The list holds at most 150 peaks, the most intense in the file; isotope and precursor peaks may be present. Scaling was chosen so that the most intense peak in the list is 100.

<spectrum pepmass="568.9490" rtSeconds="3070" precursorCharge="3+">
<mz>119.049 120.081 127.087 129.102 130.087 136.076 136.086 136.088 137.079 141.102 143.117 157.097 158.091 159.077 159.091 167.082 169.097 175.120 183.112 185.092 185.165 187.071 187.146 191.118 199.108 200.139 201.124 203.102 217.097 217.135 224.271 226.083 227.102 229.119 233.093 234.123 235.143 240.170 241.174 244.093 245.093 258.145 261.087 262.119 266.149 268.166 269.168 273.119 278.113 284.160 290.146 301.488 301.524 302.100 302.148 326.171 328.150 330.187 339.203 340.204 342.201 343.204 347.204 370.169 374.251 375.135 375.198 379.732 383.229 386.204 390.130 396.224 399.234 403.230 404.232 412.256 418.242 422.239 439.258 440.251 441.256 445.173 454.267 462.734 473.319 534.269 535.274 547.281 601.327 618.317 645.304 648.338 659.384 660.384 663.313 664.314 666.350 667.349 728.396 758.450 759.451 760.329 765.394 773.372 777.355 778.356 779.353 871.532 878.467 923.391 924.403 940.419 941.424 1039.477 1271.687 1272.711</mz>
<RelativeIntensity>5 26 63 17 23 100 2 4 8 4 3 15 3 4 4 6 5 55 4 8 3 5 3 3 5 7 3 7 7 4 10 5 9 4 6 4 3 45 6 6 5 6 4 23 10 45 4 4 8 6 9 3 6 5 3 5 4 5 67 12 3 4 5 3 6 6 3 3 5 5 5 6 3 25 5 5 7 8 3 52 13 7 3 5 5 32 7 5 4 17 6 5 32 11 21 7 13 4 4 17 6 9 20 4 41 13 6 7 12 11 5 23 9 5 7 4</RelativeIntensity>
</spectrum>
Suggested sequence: [+57.0215]-PIATPEVYNEMLDR (moderate, 75%)
Ions assigned:
- a1, 127.087
- imm Y, 136.076
- imm Y isotope, 137.079
- y1-NH3, 158.091
- y1, 175.120
- internal TP, 199.108
- internal EV-CO, 201.124
- internal NE-H2O, 226.083
- internal PE, 227.102
- internal EV, 229.119
- a2, 240.170
- a2 isotope, 241.174
- internal NE, 244.093
- b2, 268.166
- b2 isotope, 269.168
- y2-NH3, 273.119
- internal YN, 278.113
- y2, 290.146
- internal PEV, 326.171
- internal TPE, 328.150
- b3, 339.203
- b3 isotope, 340.204
- internal NEM, 375.135
- internal IATP, 383.229
- y3-NH3, 386.204
- y3, 403.230
- y3 isotope, 404.232
- a4, 412.256
- b4-H2O, 422.239
- b4, 440.251
- b4 isotope, 441.256
- y4, 534.269
- y4 isotope, 535.274
- y5-H2O, 645.304
- b6-H2O, 648.338
- y5, 663.313
- y5 isotope, 664.314
- b6, 666.350
- b6 isotope, 667.349
- y6-NH3, 760.329
- y6, 777.355
- y6 isotope, 778.356
- y6 2nd isotope, 779.353
- y7-NH3, 923.391
- y7, 940.419
- y7 isotope, 941.424

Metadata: The biological source of the sample is Streptomyces peucetius subsp. caesius. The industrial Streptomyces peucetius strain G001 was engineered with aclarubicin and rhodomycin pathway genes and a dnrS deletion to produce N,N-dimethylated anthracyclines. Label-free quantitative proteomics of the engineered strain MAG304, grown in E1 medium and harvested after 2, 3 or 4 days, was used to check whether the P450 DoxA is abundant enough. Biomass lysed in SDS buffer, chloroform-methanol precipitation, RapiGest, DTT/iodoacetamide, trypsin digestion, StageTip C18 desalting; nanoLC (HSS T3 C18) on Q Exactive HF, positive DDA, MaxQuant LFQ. Protease used: trypsin. Fragmentation by HCD; spectra measured on Q Exactive HF.